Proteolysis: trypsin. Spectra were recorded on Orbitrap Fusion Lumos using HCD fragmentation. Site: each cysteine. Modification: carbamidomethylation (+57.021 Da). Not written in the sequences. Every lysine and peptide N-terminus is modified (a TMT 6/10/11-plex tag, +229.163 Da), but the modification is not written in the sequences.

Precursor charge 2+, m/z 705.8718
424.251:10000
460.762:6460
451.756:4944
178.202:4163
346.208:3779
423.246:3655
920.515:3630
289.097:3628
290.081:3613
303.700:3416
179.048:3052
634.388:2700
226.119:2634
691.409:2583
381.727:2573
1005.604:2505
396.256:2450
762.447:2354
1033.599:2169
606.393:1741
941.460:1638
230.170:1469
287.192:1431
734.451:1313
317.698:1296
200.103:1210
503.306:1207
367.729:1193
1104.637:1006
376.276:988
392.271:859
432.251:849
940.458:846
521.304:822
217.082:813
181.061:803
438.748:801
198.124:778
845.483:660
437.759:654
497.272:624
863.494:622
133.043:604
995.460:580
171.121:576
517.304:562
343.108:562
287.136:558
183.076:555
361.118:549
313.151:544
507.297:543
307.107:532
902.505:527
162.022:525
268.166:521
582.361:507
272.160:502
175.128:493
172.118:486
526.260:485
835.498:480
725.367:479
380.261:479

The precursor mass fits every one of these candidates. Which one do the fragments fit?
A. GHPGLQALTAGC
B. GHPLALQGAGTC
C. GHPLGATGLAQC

The peptide is GHPLGATGLAQC (C).

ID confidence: 99%
Peak assignments: 179.048 (y1) | 307.107 (y2) | 287.192 (b1) | 424.251 (b2) | 521.304 (b3) | 634.388 (b4) | 691.409 (b5) | 762.447 (b6) | 381.727 (b6²⁺) | 863.494 (b7) | 432.251 (b7²⁺) | 920.515 (b8) | 460.762 (b8²⁺) | 1033.599 (b9) | 517.304 (b9²⁺) | 1104.637 (b10) | 289.097 (y2-H2O) | 290.081 (y2-NH3) | 361.118 (y3-NH3) | 845.483 (b7-H2O) | 423.246 (b7-H2O²⁺) | 902.505 (b8-H2O) | 451.756 (b8-H2O²⁺) | 396.256 (a2) | 606.393 (a4) | 734.451 (a6) | 835.498 (a7) | 1005.604 (a9) | 200.103 (AQ internal) | 268.166 (PLG internal) | 272.160 (TGL internal) | 287.136 (GATG internal) | 497.272 (PLGATG internal) | 133.043 (Imm-C(cam)) | 230.170 (cleaved tag)